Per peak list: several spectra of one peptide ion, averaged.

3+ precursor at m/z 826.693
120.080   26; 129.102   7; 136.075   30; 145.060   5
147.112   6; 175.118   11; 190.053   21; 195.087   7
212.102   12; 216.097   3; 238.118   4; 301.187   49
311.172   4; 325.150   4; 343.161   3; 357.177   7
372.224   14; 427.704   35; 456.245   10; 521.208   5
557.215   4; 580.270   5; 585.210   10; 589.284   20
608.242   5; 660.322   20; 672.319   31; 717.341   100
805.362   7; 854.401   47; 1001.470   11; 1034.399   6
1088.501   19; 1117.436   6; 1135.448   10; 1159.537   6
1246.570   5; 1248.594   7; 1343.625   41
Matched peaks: imm F (120.080) | int SG (145.060) | y1 (175.118) | b1 (190.053) | int GH (195.087) | int SQ (216.097) | int PSAS (343.161) | int TPSA (357.177) | y9 2+ (427.704) | b5-CH4SO (521.208) | a5 (557.215) | y12 2+ (580.270) | b5 (585.210) | y6 (589.284) | b11-NH3 2+ (608.242) | y7 (660.322) | y14 2+ (672.319) | y8 (717.341) | prec-CH4SO 3+ (805.362) | y9 (854.401) | y10 (1001.470) | b9 (1034.399) | y11 (1088.501) | b10-H2O (1117.436) | b10 (1135.448) | y12 (1159.537) | y13 (1246.570) | y14 (1343.625)
Suggested sequence: (ac)-M(ox)NSGHSFSQTPSASFHGAGGGWGR
P(correct): 99%
Not ruled out: none in contention
PTMs: acetylation on the N-terminus and oxidation on M1
Formula: C105H148N34O35S
Source protein: Keratin, type I cytoskeletal 23 (KRT23, Q9C075)
Location: 1-24
Order not fixed by the main ion series: N2-H5, S6-Q9, G19-G23

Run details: The biological material was derived from Homo sapiens. Fragmentation mode: HCD.